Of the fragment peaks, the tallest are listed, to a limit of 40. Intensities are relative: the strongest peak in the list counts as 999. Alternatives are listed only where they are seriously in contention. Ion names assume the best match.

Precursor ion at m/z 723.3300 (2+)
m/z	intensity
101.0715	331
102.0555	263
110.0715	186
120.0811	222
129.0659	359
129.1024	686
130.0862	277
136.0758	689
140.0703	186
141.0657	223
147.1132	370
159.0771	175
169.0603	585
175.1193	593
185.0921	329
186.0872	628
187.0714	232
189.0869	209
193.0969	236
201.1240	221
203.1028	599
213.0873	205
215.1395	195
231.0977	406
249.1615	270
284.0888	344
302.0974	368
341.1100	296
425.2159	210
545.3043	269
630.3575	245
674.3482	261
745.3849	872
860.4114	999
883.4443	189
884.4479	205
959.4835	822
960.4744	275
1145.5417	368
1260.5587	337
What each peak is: y1 +R 175.1193; y4 +ELQ 545.3043; y5 +E 674.3482; y6 +A 745.3849; y7 +D 860.4114; y8 +V 959.4835; y10 +GE 1145.5417; b2 +GQ 186.0872; b2-NH3 169.0603; b3-NH3 284.0888; b4-NH3 341.1100; int GE-CO 159.0771; int GE 187.0714; int DGE 302.0974; imm Q 101.0715; imm E 102.0555
Candidates: {"GQDGEVDAEELQR": "very strong"}
Modifications: none
Calculated monoisotopic mass: 1444.6430 Da
Precursor error: +1.7 ppm
Share of listed intensity explained: 50%
Observed mass: 1444.645 Da
Order taken from the database: G1-Q2, G4-E5, E10-Q12

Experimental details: Sample organism: Homo sapiens. Sample conditions: material: colon mucosa biopsy (sigmoid); clinical group: ulcerative colitis (non-inflamed tissue); method: nanoLC C18, Q Exactive Plus, positive DDA, label-free. Ions fragmented via HCD.